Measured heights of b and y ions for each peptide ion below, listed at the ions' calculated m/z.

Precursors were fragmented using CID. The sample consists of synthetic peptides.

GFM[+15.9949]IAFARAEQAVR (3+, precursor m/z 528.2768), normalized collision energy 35
175.119[20] y1
205.097[40] b2
274.187[10] y2
345.224[20] y3
352.133[150] b3
415.236[110] y7++
450.754[130] y8++
455.734[130] b8++
465.217[90] b4
473.283[70] y4
491.252[50] b9++
536.254[50] b5
555.774[30] b10++
559.807[460] y10++
602.326[30] y5
616.349[470] y11++
619.803[30] b11++
655.322[40] b12++
673.363[60] y6
683.322[80] b6
689.867[999] y12++
754.359[20] b7

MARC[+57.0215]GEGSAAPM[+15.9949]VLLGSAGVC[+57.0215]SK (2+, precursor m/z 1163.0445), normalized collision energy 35
394.175[111] y3
550.265[111] y5
621.302[111] y6
705.281[166] b6
708.334[111] y7
762.302[55] b7
765.356[333] y8
849.334[55] b8
878.440[222] y9
903.940[55] y19++
920.371[166] b9
991.524[999] y10
1088.461[111] b11
1089.992[55] b22++
1090.593[166] y11
1235.497[55] b12
1334.681[500] y13
1405.718[111] y14
1447.649[166] b14
1560.733[278] b15
1617.755[55] b16
1620.808[111] y17
1704.787[111] b17
1775.824[111] b18

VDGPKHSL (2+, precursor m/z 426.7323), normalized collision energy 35
132.102[20] y1
215.103[90] b2
219.134[150] y2
272.124[10] b3
317.669[40] b6++
319.685[999] y6++
356.193[30] y3
361.185[310] b7++
369.177[20] b4
377.198[150] y7++
497.272[20] b5
581.341[20] y5
634.331[60] b6
638.362[160] y6
721.363[30] b7
753.389[30] y7

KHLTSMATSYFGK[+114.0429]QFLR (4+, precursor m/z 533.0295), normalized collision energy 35
175.119[110] y1
233.460[40] b6+++
240.650[50] b4++
257.139[10] b7+++
266.161[70] b2
269.161[10] y5+++
282.169[30] y4++
284.166[40] b5++
288.203[160] y2
290.822[10] b8+++
337.191[20] y7+++
349.686[170] b6++
379.245[100] b3
385.205[310] b7++
391.545[50] y8+++
403.238[130] y5++
420.556[70] y9+++
423.210[60] b11+++
431.748[270] y6++
435.271[509] y3
442.217[50] b12+++
454.238[300] y10+++
477.917[150] y11+++
479.245[110] b9++
480.293[200] b4
505.283[629] y7++
521.598[320] y12+++
522.929[70] b13+++
550.608[70] y13+++
560.776[150] b10++
563.330[849] y4
565.615[70] b14+++
567.325[100] b5
584.291[60] y14+++
586.814[549] y8++
614.638[30] b15+++
621.986[100] y15+++
630.330[859] y9++
634.311[100] b11++
652.333[50] b16+++
662.821[330] b12++
667.672[170] y16+++
680.854[859] y10++
698.365[250] b6
716.373[999] y11++
769.403[160] b7
781.893[100] y12++
783.890[40] b13++
805.468[60] y5
825.409[100] y13++
847.920[60] b14++
862.489[160] y6
870.450[30] b8
875.933[20] y14++
921.454[30] b15++
957.482[20] b9
1009.558[70] y7

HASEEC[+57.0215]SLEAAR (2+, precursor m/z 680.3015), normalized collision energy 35
209.103[260] b2
296.135[20] b3
317.193[90] y3
401.145[10] b7++
403.695[10] y7++
425.178[50] b4
446.236[60] y4
522.209[20] b9++
554.221[70] b5
557.727[20] b10++
559.320[60] y5
576.253[30] y10++
593.246[20] b11++
611.772[20] y11++
646.352[80] y6
714.251[40] b6
801.283[40] b7
806.383[200] y7
914.367[40] b8
935.425[180] y8
1043.410[100] b9
1064.468[190] y9
1114.447[30] b10
1151.500[999] y10
1185.484[50] b11
1222.537[240] y11

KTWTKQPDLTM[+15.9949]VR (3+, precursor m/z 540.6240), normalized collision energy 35
230.150[30] b2
274.187[20] y2
387.219[20] b6++
416.229[20] b3
421.223[20] y3
424.221[320] y7++
435.745[10] b7++
488.250[10] y8++
493.259[130] b8++
517.277[20] b4
522.270[100] y4
552.298[40] y9++
602.821[60] y10++
635.354[160] y5
645.372[150] b5
695.861[370] y11++
723.376[10] b12++
746.385[999] y12++
750.381[30] y6
773.430[60] b6
847.434[270] y7
975.493[50] y8

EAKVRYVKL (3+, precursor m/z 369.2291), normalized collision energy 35
132.102[50] y1
292.679[10] b5++
339.719[40] y5++
389.253[70] y6++
453.300[110] y7++
487.793[999] b8++
488.819[120] y8++

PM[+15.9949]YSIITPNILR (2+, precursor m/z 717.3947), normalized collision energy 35
245.095[170] b2
288.203[30] y2
401.287[10] y3
408.159[240] b3
413.761[20] y7++
495.191[100] b4
515.330[30] y4
595.351[20] y10++
608.275[160] b5
612.383[519] y5
668.868[10] y11++
721.359[20] b6
822.407[100] b7
826.515[999] y7
939.599[270] y8
1026.631[310] y9
1146.586[20] b10
1189.694[460] y10
1259.670[30] b11
1336.729[10] y11

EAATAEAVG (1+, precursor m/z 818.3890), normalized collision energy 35
272.124[10] b3
373.172[20] b4
444.209[60] b5
547.272[20] y6
573.251[70] b6
618.309[10] y7
644.289[310] b7
743.357[999] b8

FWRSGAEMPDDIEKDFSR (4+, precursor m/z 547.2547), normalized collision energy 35
175.119[10] y1
326.674[10] y5++
334.155[40] b2
353.177[40] b6++
407.863[390] y10+++
409.219[50] y3
417.698[140] b7++
447.738[70] y7++
451.543[110] y11+++
483.219[230] b8++
490.256[40] b3
494.557[10] y12+++
505.251[80] y8++
518.236[20] y13+++
524.246[50] y4
531.745[40] b9++
562.765[50] y9++
566.254[10] y15+++
589.258[10] b10++
593.267[10] b15+++
611.291[999] y10++
618.288[320] y16+++
634.310[30] b5
642.289[10] b16+++
646.772[40] b11++
652.341[20] y5
676.811[350] y11++
680.314[350] y17+++
703.314[50] b12++
705.347[80] b6
741.332[130] y12++
781.384[20] y6
834.389[200] b7
965.430[80] b8

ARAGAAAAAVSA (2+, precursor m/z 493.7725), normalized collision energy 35
177.087[140] y2
276.155[50] y3
320.680[20] b8++
347.193[40] y4
356.204[260] b4
405.733[949] b10++
418.230[30] y5
427.241[30] b5
449.249[999] b11++
458.254[30] y11++
569.315[30] b7
640.353[80] b8
711.390[330] b9
810.458[519] b10

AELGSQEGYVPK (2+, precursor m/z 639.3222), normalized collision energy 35
201.087[20] b2
244.166[460] y2
314.171[30] b3
343.234[190] y3
454.230[10] y8++
458.225[40] b5
482.740[20] y9++
506.297[160] y4
539.282[360] y10++
563.319[60] y5
586.283[30] b6
603.804[30] y11++
692.361[60] y6
715.326[40] b7
772.347[20] b8
820.420[30] y7
907.452[50] y8
935.411[210] b9
964.473[140] y9
1034.479[999] b10
1077.557[60] y10
1131.532[30] b11

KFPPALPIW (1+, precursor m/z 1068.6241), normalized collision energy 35
415.234[20] y3
528.318[20] y4
541.313[10] b5
654.397[210] b6
696.408[30] y6
751.450[10] b7
793.461[999] y7
864.534[110] b8
940.529[50] y8